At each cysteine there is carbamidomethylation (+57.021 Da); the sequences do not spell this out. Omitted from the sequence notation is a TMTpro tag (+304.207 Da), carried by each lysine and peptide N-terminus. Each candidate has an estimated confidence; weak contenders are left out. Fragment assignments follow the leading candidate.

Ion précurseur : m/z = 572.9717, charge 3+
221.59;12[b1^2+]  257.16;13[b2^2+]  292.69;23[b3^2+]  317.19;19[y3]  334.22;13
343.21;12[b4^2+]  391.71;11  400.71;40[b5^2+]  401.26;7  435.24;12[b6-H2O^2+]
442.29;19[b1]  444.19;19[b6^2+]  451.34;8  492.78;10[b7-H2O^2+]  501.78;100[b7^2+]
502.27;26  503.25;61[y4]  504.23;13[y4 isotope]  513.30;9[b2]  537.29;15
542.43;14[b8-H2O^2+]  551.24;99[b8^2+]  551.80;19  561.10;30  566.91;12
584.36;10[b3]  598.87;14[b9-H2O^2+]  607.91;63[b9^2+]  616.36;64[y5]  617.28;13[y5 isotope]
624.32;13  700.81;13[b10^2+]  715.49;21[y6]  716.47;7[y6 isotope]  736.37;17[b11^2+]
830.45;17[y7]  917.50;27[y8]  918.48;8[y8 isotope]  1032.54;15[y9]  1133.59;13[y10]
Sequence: HAATDSDVLWAAR
Match confidence: 99%
PTMs: only the fixed ones
Formula: C69[13C]7H118N20[15N]2O23
Precursor mass error: +1.0 ppm
Bond coverage: 11 of 12
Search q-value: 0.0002
Organism: Streptomyces formicae
Measured neutral mass: 1715.893 Da
Residues whose order the peaks leave open: A12-R13

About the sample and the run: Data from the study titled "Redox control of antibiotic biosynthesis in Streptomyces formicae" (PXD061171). The sample comes from Streptomyces formicae. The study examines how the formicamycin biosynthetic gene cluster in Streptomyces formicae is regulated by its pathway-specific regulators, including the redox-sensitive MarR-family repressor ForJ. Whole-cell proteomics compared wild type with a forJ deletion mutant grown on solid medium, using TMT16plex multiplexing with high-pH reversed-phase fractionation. Experimental condition: material: whole-cell biomass; medium: SFM agar; time: 5 days growth. Cleaved with trypsin. MS/MS on Orbitrap Eclipse, fragmentation by CID. Fragment masses are of low resolution, good to about 0.5 m/z.